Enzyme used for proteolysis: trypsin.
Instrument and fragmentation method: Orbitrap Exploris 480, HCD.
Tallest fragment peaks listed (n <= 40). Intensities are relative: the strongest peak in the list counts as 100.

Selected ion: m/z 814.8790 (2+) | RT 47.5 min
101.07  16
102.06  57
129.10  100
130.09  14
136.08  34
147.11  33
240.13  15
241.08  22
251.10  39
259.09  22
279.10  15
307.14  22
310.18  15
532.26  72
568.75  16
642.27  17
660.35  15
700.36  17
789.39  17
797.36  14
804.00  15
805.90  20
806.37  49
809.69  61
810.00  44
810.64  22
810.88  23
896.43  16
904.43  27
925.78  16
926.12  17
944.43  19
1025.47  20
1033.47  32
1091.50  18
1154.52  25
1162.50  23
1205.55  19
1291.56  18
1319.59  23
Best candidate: IERVSDDEFNNYK
Confidence in the match: low, 50%
Runners-up: LERVSDDEFNNYK (low, 50%)
Measured neutral mass: 1627.743 Da
Peak assignments under the best match: y1 = 147.11; y2 = 310.18; b6 = 700.36; b8 = 944.43; b9 = 1091.50; b10 = 1205.55; b11 = 1319.59; y1-H2O = 129.10; y1-NH3 = 130.09; p-NH3 2+ = 806.37; imm E = 102.06; imm Y = 136.08